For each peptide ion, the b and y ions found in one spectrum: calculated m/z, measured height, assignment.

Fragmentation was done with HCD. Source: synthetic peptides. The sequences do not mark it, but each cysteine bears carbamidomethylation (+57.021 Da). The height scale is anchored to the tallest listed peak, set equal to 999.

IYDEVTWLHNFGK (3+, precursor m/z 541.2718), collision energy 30
147.1128 94 y1
204.1343 187 y2
277.1547 208 b2
301.6559 31 y5++
351.2027 156 y3
358.1979 21 y6++
392.1816 62 b3
451.2376 125 y7++
465.2456 354 y4
501.7614 364 y8++
521.2242 21 b4
551.2957 312 y9++
602.3045 759 y5
615.8170 229 y10++
673.3304 999 y11++
715.3886 614 y6
754.8621 759 y12++
901.4679 593 y7
907.4196 21 b7
1002.5156 937 y8
1101.5840 198 y9
1230.6266 73 y10
1345.6536 31 y11

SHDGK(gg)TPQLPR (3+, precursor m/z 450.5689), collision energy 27
175.1190 40 y1
225.0982 230 b2
272.1717 190 y2
305.6872 559 y5++
320.1459 50 b5++
340.1252 70 b3
356.2110 50 y6++
370.6697 180 b6++
385.2558 270 y3
397.1466 30 b4
419.1961 20 b7++
483.2254 50 b8++
513.3143 200 y4
563.3042 20 y9++
610.3671 999 y5
639.2845 90 b5
711.4148 100 y6
740.3322 150 b6

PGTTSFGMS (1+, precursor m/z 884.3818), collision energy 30
155.0815 486 b2
237.0903 149 y2
256.1292 999 b3
357.1768 756 b4
441.1802 283 y4
444.2089 675 b5
528.2123 122 y5
591.2773 378 b6
629.2599 149 y6
648.2988 243 b7
779.3392 446 b8

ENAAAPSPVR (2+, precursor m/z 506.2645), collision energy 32
175.1190 60 y1
244.0928 110 b2
278.1661 90 y5++
313.6847 20 y6++
315.1299 110 b3
371.2401 40 y3
386.1670 50 b4
457.2041 20 b5
458.2722 30 y4
555.3250 999 y5
626.3621 350 y6
697.3992 230 y7
768.4363 150 y8

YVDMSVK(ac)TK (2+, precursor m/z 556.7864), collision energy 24
147.1128 20 y1
248.1605 20 y2
263.1390 270 b2
378.1660 120 b3
418.2660 40 y3
475.2548 10 y8++
517.3344 40 y4
604.3665 130 y5
735.4069 110 y6
850.4339 999 y7
949.5023 90 y8

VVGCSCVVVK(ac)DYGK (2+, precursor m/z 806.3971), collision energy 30
147.1128 60 y1
199.1441 519 b2
204.1343 210 y2
256.1656 150 b3
367.1976 360 y3
416.1962 70 b4
482.2245 490 y4
652.3301 829 y5
663.2589 220 b6
678.8179 60 y11++
707.3287 80 y12++
751.3985 899 y6
756.8629 50 y13++
762.3273 270 b7
850.4669 999 y7
861.3958 100 b8
949.5353 470 y8
960.4641 20 b9
1109.5659 450 y9
1196.5980 769 y10
1245.5966 20 b11
1356.6287 100 y11
1413.6501 889 y12

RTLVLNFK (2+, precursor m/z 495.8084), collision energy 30
147.1128 419 y1
294.1812 419 y2
371.2401 64 b3
408.2242 129 y3
470.3085 387 b4
521.3082 97 y4
583.3926 451 b5
697.4355 999 b6
844.5040 322 b7

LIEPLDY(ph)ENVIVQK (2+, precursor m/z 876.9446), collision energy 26
147.1128 20 y1
227.1754 120 b2
275.1714 50 y2
356.2180 60 b3
374.2398 90 y3
487.3239 60 y4
586.3923 10 y5
650.8129 20 y10++
699.3392 999 y11++
700.4352 20 y6
763.8605 130 y12++
829.4778 30 y7
1072.5074 40 y8
1187.5344 70 y9
1266.5653 10 b10
1300.6184 20 y10
1379.6494 20 b11
1397.6713 170 y11
1526.7139 20 y12

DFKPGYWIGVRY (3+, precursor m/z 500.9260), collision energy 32
263.1026 20 b2
304.1818 30 y5++
338.1823 30 y2
437.2507 50 y3
447.7109 10 b7++
494.2722 999 y4
545.2719 20 b5
555.7902 20 y9++
607.3562 350 y5
619.8376 50 y10++
708.3351 160 b6
793.4355 50 y6
894.4145 120 b7
1110.5731 10 y9

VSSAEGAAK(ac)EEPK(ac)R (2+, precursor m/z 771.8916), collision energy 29
175.1190 160 y1
187.1077 110 b2
274.1397 60 b3
345.1768 50 b4
345.2245 20 y2
442.2773 779 y3
471.2562 30 y7++
474.2195 70 b5
531.2409 20 b6
535.2855 20 y9++
571.3198 380 y4
599.8068 30 y10++
602.2780 70 b7
635.3253 40 y11++
673.3151 40 b8
678.8413 30 y12++
700.3624 599 y5
722.3574 20 y13++
843.4207 30 b9
870.4680 569 y6
941.5051 819 y7
972.4633 10 b10
1012.5422 290 y8
1069.5636 999 y9
1101.5059 10 b11
1198.6062 380 y10
1269.6433 110 y11
1356.6754 80 y12
1443.7074 30 y13

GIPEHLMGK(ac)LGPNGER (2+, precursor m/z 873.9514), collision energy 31
171.1128 30 b2
175.1190 150 y1
361.1830 20 y3
534.2671 180 b5
572.2787 210 y5
629.3002 420 y6
647.3511 190 b6
675.8510 549 y12++
740.3723 40 y13++
742.3842 270 y7
788.8987 969 y14++
835.4131 120 b8
912.4897 130 y8
969.5112 719 y9
1005.5186 130 b9
1100.5518 999 y10
1213.6357 539 y11
1350.6947 180 y12
1479.7373 50 y13
1576.7900 40 y14